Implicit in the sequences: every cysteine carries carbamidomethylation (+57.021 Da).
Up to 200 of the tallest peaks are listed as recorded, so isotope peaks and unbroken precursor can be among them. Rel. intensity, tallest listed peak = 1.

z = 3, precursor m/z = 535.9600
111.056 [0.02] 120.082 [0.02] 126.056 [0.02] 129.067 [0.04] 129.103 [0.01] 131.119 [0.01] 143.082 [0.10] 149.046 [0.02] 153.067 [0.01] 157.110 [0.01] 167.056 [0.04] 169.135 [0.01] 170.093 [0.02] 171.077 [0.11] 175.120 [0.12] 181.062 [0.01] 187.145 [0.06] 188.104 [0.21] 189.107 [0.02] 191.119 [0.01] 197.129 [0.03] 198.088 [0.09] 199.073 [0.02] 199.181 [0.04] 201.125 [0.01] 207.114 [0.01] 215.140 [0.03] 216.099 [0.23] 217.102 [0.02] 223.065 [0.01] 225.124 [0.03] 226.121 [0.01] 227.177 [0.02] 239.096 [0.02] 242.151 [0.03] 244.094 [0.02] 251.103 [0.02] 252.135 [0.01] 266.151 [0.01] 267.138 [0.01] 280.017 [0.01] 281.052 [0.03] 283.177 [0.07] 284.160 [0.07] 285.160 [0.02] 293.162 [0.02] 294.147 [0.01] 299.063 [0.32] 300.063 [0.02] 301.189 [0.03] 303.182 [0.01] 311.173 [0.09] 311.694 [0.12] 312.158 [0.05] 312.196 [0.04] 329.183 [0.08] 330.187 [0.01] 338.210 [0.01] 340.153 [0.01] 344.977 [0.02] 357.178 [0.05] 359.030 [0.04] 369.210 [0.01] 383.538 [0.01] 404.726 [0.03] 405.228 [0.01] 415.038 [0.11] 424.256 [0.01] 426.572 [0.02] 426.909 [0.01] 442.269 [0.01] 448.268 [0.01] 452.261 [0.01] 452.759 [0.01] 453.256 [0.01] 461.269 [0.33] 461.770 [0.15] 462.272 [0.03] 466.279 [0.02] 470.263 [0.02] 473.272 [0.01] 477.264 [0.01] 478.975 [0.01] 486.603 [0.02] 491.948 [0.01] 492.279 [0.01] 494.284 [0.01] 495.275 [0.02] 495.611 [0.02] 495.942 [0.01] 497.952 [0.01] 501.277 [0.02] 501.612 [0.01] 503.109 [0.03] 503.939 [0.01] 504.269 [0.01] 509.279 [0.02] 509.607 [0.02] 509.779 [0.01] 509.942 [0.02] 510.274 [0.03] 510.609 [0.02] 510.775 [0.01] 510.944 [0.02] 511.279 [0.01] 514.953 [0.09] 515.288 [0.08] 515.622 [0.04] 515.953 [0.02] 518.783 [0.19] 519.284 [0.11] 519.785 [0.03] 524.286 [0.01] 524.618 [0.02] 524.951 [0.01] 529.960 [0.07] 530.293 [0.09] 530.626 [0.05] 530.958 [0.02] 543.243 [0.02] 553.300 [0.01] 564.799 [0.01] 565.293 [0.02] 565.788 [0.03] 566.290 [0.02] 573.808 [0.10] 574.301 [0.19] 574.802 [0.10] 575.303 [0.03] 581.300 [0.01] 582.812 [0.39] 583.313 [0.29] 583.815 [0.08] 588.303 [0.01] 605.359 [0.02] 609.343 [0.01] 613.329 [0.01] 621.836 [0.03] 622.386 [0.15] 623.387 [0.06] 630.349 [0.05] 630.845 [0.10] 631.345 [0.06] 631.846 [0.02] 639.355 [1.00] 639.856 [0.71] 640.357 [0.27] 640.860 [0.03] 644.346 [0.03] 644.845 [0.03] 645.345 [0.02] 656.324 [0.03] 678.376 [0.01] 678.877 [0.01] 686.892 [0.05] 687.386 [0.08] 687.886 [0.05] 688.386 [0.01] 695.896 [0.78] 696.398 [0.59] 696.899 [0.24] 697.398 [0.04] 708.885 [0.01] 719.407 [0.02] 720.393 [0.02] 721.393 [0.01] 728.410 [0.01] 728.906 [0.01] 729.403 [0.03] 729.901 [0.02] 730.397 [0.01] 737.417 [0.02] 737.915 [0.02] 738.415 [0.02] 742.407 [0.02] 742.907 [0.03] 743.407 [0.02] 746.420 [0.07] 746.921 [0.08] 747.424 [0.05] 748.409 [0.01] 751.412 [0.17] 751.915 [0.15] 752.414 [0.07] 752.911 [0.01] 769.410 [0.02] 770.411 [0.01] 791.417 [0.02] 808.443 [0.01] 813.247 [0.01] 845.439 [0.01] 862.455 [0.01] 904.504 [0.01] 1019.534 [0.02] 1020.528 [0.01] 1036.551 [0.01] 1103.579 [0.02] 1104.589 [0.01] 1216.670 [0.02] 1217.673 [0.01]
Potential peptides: {"NTLLQDLADKYRR": "strong, 90%"}
Modified residues: none; Formula: C69H116N22O22; Precursor error: -3.3 ppm; Explained intensity: 73%; Cleavages seen: 11 of 12; Source protein: E3 ubiquitin-protein ligase RNF135 (RNF135, Q8IUD6); Protein positions: 75-87; Protein's organism: Homo sapiens; Neutral mass: 1604.858 Da
Peak assignments: 157.110 y1-H2O, 175.120 y1, 187.145 internal TL-CO, 188.104 a2, 189.107 a2 M+1, 197.129 internal TL-H2O, 198.088 b2-H2O, 199.073 b2-NH3, 199.181 internal LL-CO, 215.140 internal TL, 216.099 b2, 217.102 b2 M+1, 227.177 internal LL, 242.151 internal LQ, 244.094 internal QD, 301.189 a3, 303.182 y4-NH3++, 311.173 b3-H2O, 311.694 y4++, 312.158 b3-NH3, 312.196 y4++ M+1, 329.183 b3, 330.187 b3 M+1, 357.178 internal LQD, 369.210 y5++, 404.726 y6++, 405.228 y6++ M+1, 424.256 b4-H2O, 426.572 y10+++, 426.909 y10+++ M+1, 442.269 b4, 448.268 internal KYR, 452.261 y7-H2O++, 452.759 y7-NH3++, 461.269 y7++, 461.770 y7++ M+1, 462.272 y7++ M+2, 470.263 internal LLQD, 477.264 y3-NH3, 494.284 y3, 497.952 y12+++, 510.274 y8-NH3++, 510.775 y8-NH3++ M+1, 511.279 y8-NH3++ M+2, 518.783 y8++, 519.284 y8++ M+1, 519.785 y8++ M+2, 529.960 prec-H2O+++, 530.293 prec-NH3+++, 530.626 prec-NH3+++ M+1, 530.958 prec-NH3+++ M+2, 553.300 b5-NH3, 573.808 y9-H2O++, 574.301 y9-NH3++, 574.802 y9-NH3++ M+1, 575.303 y9-NH3++ M+2, 582.812 y9++, 583.313 y9++ M+1, 583.815 y9++ M+2, 605.359 y4-NH3, 622.386 y4, 623.387 y4 M+1, 630.349 y10-H2O++, 630.845 y10-NH3++, 631.345 y10-NH3++ M+1, 631.846 y10-NH3++ M+2, 639.355 y10++, 639.856 y10++ M+1, 640.357 y10++ M+2, 640.860 y10++ M+3, 686.892 y11-H2O++, 687.386 y11-NH3++, 687.886 y11-NH3++ M+1, 688.386 y11-NH3++ M+2, 695.896 y11++, 696.398 y11++ M+1, 696.899 y11++ M+2, 697.398 y11++ M+3, 746.420 y12++, 746.921 y12++ M+1, 747.424 y12++ M+2, 791.417 y6-NH3, 808.443 y6, 904.504 y7-NH3, 1019.534 y8-NH3, 1036.551 y8

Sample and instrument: The sample analysed here came from Homo sapiens. The digesting enzyme was trypsin. Fragmentation by HCD.